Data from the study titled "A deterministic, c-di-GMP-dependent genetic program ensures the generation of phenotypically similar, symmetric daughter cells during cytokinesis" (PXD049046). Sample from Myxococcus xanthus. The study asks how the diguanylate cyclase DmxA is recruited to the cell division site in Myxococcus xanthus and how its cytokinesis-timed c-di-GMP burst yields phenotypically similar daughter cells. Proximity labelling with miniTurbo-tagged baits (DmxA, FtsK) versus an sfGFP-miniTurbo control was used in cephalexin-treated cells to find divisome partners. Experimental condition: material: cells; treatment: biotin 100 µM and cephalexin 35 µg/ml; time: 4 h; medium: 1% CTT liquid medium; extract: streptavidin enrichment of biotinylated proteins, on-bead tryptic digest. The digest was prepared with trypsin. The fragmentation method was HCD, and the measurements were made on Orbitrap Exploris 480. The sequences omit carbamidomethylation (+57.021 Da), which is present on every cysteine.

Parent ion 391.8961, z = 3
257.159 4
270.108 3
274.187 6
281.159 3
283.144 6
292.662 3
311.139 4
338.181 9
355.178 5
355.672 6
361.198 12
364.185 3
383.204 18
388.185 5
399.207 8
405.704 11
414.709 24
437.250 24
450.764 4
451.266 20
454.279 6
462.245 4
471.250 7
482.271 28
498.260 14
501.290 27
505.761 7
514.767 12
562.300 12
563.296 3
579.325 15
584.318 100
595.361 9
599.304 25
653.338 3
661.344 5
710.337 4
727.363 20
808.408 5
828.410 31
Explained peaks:
- y2, 338.181
- b3, 383.204
- y3, 451.266
- a4, 454.279
- b4, 482.271
- y4-NH3, 562.300
- y4, 579.325
- b5, 595.361
Proposed sequence: RPEVLQLYR
P(correct): 99%
Modifications: none
Elemental formula: C53H88N16O14
Calculated monoisotopic mass: 1172.6666 Da
Error: -0.1 ppm
Share of listed intensity explained: 23%
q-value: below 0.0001
Measured neutral mass: 1172.666 Da
Order not shown by the fragments: R1-E3, Y8-R9
Likely also present: FSLTQTHWR (3+), giving y2 361.198, y3 498.260, y4 599.304, y5 727.363, y6 828.410